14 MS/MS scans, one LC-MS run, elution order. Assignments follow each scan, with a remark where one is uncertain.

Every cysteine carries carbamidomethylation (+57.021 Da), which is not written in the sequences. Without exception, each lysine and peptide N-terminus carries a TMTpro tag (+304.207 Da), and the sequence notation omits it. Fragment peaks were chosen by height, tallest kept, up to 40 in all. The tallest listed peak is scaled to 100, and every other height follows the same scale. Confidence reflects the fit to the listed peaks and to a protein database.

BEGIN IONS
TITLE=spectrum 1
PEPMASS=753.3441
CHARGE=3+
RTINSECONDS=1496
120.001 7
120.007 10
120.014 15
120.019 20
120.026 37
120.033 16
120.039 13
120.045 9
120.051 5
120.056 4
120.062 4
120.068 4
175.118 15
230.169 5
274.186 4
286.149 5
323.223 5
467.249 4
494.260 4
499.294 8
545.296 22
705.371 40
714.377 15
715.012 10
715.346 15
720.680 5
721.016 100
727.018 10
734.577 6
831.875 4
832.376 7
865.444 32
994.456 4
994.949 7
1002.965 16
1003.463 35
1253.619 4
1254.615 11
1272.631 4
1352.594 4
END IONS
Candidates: {"QAREES[+79.9663]EESEAEPVQR": "50%", "QAREESEES[+79.9663]EAEPVQR": "10%"}
Observed mass: 2257.010 Da
Identified fragments for the first candidate:
175.12,y1
286.15,y2-17
494.26,b6-98^2+
499.29,y4
720.68,prec-98^3+

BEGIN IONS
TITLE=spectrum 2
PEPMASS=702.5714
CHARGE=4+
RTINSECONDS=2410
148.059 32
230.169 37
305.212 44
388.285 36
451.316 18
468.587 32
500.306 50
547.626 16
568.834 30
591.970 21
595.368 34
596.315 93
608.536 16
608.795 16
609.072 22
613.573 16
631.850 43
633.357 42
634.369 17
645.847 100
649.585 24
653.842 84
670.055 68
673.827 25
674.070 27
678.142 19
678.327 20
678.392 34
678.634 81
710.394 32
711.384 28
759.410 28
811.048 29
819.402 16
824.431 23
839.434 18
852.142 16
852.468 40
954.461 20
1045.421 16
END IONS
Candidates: {"TVETRDGQVINETS[+79.9663]QHHDDLE": "60%", "TVETRDGQVINET[+79.9663]SQHHDDLE": "30%"}
Observed mass: 2806.256 Da
Identified fragments for the first candidate:
148.06,y1
305.21,intact tag
596.32,b8^2+
634.37,b3
645.85,b9^2+
759.41,b11^2+

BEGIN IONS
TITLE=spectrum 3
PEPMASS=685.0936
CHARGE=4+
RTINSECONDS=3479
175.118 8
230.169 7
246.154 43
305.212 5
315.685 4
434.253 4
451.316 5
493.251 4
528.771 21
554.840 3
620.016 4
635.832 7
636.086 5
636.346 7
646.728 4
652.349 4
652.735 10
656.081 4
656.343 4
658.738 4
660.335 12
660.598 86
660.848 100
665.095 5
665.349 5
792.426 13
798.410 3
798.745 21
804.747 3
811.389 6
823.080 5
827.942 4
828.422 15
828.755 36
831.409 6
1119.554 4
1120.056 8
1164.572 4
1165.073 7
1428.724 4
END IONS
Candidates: {"ELKEQYS[+79.9663]DAPEEIRDAR": "85%", "ELKEQY[+79.9663]SDAPEEIRDAR": "5%"}
Precursor error: -6.0 ppm | Observed mass: 2736.345 Da
Identified fragments for the first candidate:
175.12,y1
246.15,y2
305.21,intact tag
315.69,y5^2+
434.25,b1
493.25,y8^2+
528.77,y9^2+
554.84,b4^2+
660.60,prec-98^4+
660.85,prec-98^4+ 13C
792.43,b8-98^2+
827.94,b9-98^2+
831.41,b15^3+

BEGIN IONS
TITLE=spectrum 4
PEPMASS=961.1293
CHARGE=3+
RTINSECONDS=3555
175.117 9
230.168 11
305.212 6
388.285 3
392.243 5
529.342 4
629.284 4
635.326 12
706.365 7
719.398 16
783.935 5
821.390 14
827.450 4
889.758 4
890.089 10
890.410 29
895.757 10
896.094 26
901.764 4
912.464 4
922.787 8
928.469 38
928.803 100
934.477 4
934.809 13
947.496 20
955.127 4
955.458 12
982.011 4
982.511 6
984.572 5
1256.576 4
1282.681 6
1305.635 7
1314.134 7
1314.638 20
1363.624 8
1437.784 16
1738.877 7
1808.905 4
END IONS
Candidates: {"SQDADS[+79.9663]PGSSGAPENLTFKER": "90%"}
Precursor error: -4.4 ppm | Protein match: Afadin (AFDN, P55196) | Observed mass: 2880.366 Da
Identified fragments:
175.12,y1
305.21,intact tag
392.24,b1
635.33,b3
706.37,b4
719.40,y9^2+
821.39,b5
890.41,b6-98
928.47,prec-98^3+
928.80,prec-98^3+ 13C
947.50,y15^2+
955.13,prec-18^3+
955.46,prec-17^3+
982.01,y16-98^2+
982.51,y16-98^2+ 13C
984.57,y5
1437.78,y9

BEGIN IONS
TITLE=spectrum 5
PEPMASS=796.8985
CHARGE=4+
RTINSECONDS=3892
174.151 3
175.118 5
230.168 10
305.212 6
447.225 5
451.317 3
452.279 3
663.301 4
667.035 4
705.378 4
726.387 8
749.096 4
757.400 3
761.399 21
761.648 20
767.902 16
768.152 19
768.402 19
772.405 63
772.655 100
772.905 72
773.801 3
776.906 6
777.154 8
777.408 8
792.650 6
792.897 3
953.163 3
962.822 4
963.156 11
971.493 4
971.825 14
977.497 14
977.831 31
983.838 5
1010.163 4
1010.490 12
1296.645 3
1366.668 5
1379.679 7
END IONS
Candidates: {"FS[+79.9663]TYTSDKDENKLSEASGGR": "30%", "FSTY[+79.9663]TSDKDENKLSEASGGR": "30%", "FSTYTS[+79.9663]DKDENKLSEASGGR": "15%", "FST[+79.9663]YTSDKDENKLSEASGGR": "10%"}
Protein match: Zinc finger CCCH domain-containing protein 15 (ZC3H15, Q8WU90) | Observed mass: 3183.565 Da
Identified fragments for the first candidate:
175.12,y1
305.21,intact tag
447.23,y5
452.28,b1
663.30,y7
667.04,y13^3+
705.38,y14^3+
726.39,y11^2+
772.41,prec-98^4+
772.66,prec-98^4+ 13C
772.91,prec-98^4+ 13C2
792.65,prec-17^4+
792.90,prec-17^4+ 13C
1296.65,b14-17^2+

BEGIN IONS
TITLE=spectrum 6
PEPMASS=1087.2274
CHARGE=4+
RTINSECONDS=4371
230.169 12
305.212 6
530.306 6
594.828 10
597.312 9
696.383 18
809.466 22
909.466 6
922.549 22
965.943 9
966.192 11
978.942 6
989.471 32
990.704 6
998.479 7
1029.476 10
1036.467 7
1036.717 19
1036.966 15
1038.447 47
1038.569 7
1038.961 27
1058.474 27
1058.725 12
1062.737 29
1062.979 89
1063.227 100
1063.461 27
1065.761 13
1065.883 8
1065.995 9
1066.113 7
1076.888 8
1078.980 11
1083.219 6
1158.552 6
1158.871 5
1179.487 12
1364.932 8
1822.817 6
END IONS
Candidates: {"EYVLLHESSDTSEIDRKDDEDEEEEEEVS[+79.9663]DS": "15%", "EYVLLHESS[+79.9663]DTSEIDRKDDEDEEEEEEVSDS": "15%", "EYVLLHESSDTS[+79.9663]EIDRKDDEDEEEEEEVSDS": "10%", "EYVLLHES[+79.9663]SDTSEIDRKDDEDEEEEEEVSDS": "10%"}
Observed mass: 4344.880 Da
Identified fragments for the first candidate:
305.21,intact tag
530.31,b6^2+
594.83,b7^2+
597.31,b2
696.38,b3
809.47,b4
909.47,b18^3+
922.55,b5
1062.74,prec-98^4+
1062.98,prec-98^4+ 13C
1063.23,prec-98^4+ 13C2

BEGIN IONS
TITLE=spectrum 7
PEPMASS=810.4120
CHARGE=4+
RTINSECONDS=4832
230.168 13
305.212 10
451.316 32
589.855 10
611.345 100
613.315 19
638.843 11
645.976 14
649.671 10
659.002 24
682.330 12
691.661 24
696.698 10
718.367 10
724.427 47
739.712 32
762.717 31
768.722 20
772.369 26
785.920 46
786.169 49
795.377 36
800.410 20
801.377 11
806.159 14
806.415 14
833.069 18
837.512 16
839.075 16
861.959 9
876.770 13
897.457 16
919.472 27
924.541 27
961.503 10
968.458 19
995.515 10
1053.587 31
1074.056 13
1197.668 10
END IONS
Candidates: {"RKTS[+79.9663]DANETEDHLESLICK": "65%", "RKT[+79.9663]SDANETEDHLESLICK": "30%"}
Observed mass: 3237.619 Da
Identified fragments for the first candidate:
305.21,intact tag
451.32,y1
589.86,b5-98^2+
611.35,y2
638.84,b5^2+
645.98,b11^3+
691.66,b12^3+
724.43,y3
772.37,b14^3+
785.92,prec-98^4+
786.17,prec-98^4+ 13C
801.38,b15^3+
806.16,prec-17^4+
806.42,prec-17^4+ 13C
837.51,y4
839.08,b16^3+
861.96,b10-98^2+
876.77,b17^3+
919.47,b11-98^2+
924.54,y5
968.46,b11^2+
1053.59,y6

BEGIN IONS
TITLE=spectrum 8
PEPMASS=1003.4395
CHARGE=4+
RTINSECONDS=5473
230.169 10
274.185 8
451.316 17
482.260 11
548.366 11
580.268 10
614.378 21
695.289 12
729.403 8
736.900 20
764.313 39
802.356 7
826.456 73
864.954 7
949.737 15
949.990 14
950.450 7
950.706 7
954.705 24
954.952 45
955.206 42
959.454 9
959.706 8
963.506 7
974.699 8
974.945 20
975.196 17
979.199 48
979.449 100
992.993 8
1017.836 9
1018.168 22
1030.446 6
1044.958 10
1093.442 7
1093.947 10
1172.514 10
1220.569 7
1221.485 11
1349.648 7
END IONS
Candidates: {"CDDS[+79.9663]PRTPSNTPSAEADWS[+79.9663]PGLELHPDYK": "50%", "CDDS[+79.9663]PRTPSNT[+79.9663]PSAEADWSPGLELHPDYK": "10%", "CDDS[+79.9663]PRT[+79.9663]PSNTPSAEADWSPGLELHPDYK": "10%", "CDDS[+79.9663]PRTPS[+79.9663]NTPSAEADWSPGLELHPDYK": "5%"}
Observed mass: 4009.729 Da
Identified fragments for the first candidate:
451.32,y1
482.26,y5^2+
580.27,b2
614.38,y2
695.29,b3
729.40,y3
736.90,y10^2+
764.31,b4-98
826.46,y4
963.51,y5
1093.44,b17^2+
1093.95,b17^2+ 13C

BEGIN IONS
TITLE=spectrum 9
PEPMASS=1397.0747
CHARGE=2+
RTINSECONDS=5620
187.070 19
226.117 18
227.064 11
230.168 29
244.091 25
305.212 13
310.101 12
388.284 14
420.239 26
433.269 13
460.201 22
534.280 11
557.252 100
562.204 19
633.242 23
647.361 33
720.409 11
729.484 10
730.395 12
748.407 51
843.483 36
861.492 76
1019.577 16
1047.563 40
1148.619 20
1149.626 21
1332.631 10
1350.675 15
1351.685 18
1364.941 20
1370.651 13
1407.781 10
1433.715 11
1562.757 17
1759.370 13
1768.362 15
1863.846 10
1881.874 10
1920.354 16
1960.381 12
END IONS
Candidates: {"DNLTLWTSDT[+79.9663]QGDEAEAGEGGEN": "85%", "DNLTLWTS[+79.9663]DTQGDEAEAGEGGEN": "10%"}
Precursor error: -9.8 ppm | Protein match: 14-3-3 protein zeta/delta (YWHAZ, P63104) | Observed mass: 2792.135 Da
Identified fragments for the first candidate:
187.07,internal GE
244.09,y2-18
305.21,intact tag
420.24,b1
534.28,b2
562.20,y6
633.24,y7
647.36,b3
730.40,b4-18
748.41,b4
843.48,b5-18
861.49,b5
1019.58,a6
1047.56,b6
1148.62,b7
1149.63,b7 13C
1350.68,b9
1351.69,b9 13C
1433.72,b10-98

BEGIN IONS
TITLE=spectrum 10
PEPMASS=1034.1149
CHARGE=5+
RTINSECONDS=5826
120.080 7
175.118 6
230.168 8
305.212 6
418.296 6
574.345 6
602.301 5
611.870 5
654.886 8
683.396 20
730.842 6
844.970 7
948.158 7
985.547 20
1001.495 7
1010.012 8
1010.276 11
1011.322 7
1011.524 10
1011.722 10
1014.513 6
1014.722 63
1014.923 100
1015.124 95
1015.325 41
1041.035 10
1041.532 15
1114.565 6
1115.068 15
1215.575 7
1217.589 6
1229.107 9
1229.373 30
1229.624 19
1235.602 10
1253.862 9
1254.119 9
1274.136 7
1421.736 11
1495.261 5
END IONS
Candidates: {"IKQENSGPPENYDFPVVIVKQES[+79.9663]DEESRPQNANYPR": "65%", "IKQENSGPPENY[+79.9663]DFPVVIVKQESDEESRPQNANYPR": "10%", "IKQENSGPPENYDFPVVIVKQESDEES[+79.9663]RPQNANYPR": "5%", "IKQENSGPPENYDFPVVIVKQESDEESRPQNANY[+79.9663]PR": "5%"}
Protein match: Transcription intermediary factor 1-alpha (TRIM24, O15164) | Observed mass: 5165.538 Da
Identified fragments for the first candidate:
120.08,immonium F
175.12,y1
305.21,intact tag
418.30,b1
654.89,b6^2+
683.40,b7^2+
730.84,y12^2+
844.97,b10^2+
1014.51,prec-98^5+
1041.04,b13^2+
1041.53,b13^2+ 13C
1114.57,b14^2+
1115.07,b14^2+ 13C

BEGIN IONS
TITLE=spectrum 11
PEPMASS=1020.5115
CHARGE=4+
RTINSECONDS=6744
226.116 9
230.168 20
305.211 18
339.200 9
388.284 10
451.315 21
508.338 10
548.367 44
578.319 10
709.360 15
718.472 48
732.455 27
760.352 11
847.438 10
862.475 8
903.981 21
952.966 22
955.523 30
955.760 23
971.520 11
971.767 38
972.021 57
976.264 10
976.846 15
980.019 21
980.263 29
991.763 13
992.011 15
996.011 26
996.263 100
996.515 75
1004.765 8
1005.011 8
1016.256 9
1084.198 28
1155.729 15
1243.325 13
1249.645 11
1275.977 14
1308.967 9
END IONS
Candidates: {"WSMPELAEVEENKKM[+15.9949]S[+79.9663]QPGS[+79.9663]PSPK": "40%", "WSMPELAEVEENKKM[+15.9949]SQPGS[+79.9663]PS[+79.9663]PK": "10%"}
Observed mass: 4078.017 Da
Identified fragments for the first candidate:
305.21,intact tag
451.32,y1
548.37,y2
578.32,b2
709.36,b3
732.46,y4
996.01,prec-98^4+
996.26,prec-98^4+ 13C
996.52,prec-98^4+ 13C2
1016.26,prec-17^4+

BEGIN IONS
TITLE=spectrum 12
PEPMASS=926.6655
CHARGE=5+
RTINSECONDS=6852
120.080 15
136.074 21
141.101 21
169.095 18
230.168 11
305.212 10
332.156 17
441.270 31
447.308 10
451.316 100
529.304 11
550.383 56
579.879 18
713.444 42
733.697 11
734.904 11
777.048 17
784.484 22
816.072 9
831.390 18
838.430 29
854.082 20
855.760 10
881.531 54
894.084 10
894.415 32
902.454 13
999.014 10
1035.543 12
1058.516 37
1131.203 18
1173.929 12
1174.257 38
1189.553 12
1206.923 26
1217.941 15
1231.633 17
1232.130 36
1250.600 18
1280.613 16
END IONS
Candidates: {"RKPS[+79.9663]VPDSASPADDSFVDPGERLYDLNMPAYVK": "85%"}
Precursor error: -11.5 ppm | Observed mass: 4628.291 Da
Identified fragments:
120.08,immonium F
136.07,immonium Y
141.10,internal PA-28
169.10,internal PA
305.21,intact tag
332.16,internal PAY
441.27,y5^2+
447.31,b2^2+
451.32,y1
550.38,y2
579.88,b5-98^2+
713.44,y3
733.70,b15^3+
734.90,b7^2+
784.48,y4
854.08,b18^3+
881.53,y5
999.01,b13^2+
1035.54,y15^2+
1231.63,b18-98^2+
1232.13,b18-98^2+ 13C
1280.61,b18^2+

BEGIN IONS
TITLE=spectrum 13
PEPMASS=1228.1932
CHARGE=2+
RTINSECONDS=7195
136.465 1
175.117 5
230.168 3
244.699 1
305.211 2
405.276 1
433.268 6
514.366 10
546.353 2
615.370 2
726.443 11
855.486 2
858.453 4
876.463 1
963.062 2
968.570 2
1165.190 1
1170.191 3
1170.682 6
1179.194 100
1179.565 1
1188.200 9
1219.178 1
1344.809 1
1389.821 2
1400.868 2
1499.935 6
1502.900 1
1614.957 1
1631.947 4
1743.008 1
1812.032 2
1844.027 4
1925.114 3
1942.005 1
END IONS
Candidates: {"QIS[+79.9663]QDVKLEPDILLR": "99%"}
Precursor error: -1.0 ppm | Observed mass: 2454.372 Da
Identified fragments:
175.12,y1
305.21,intact tag
405.28,a1
433.27,b1
514.37,y4
546.35,b2
615.37,b3-98
726.44,y6
855.49,y7
858.45,b5-98
963.06,y14-98^2+
968.57,y8
1179.19,prec-98^2+
1219.18,prec-18^2+
1389.82,b7-98
1400.87,y9
1499.94,y10
1502.90,b8-98
1614.96,y11
1631.95,b9-98
1743.01,y12
1812.03,y13-98
1844.03,b11-98
1925.11,y14-98
1942.01,b11

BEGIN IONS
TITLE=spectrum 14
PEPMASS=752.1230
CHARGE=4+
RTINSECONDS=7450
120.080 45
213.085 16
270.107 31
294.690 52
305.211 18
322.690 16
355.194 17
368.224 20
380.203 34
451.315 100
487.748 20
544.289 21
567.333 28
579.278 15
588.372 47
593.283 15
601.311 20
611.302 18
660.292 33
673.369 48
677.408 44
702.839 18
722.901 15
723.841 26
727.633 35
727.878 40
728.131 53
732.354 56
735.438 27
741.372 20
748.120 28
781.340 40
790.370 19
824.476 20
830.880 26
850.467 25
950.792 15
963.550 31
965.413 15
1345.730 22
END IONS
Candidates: {"RGGS[+79.9663]DTNLNFDVPDGILDFHK": "99%"}
Precursor error: -10.4 ppm | Observed mass: 3004.463 Da
Identified fragments:
120.08,immonium F
213.09,internal PD
270.11,internal PDG
294.69,y2^2+
305.21,intact tag
322.69,b4-98^2+
368.22,y3^2+
380.20,b5-98^2+
451.32,y1
487.75,b7-98^2+
544.29,b8-98^2+
567.33,y7^2+
588.37,y2
593.28,b8^2+
601.31,b9-98^2+
611.30,internal PDGILD
673.37,y9^2+
722.90,y10^2+
723.84,b10^2+
727.63,prec-98^4+
727.88,prec-98^4+ 13C
728.13,prec-98^4+ 13C2
732.35,b11-98^2+
735.44,y3
781.34,b11^2+
830.88,b12^2+
850.47,y4
963.55,y5
1345.73,y9

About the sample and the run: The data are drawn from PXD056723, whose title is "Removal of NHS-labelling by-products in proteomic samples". The study's record names Homo sapiens and Bos taurus. Sample conditions: strain: Expi293; material: cell line tryptic peptides; treatment: pooled quench conditions; extract: phosphopeptide enriched (Zr IMAC); pooled channels: Tris, hydroxylamine, methylamine quench. Enzymatic digestion was performed using trypsin. The spectra come from Orbitrap Ascend, and fragmentation was by HCD.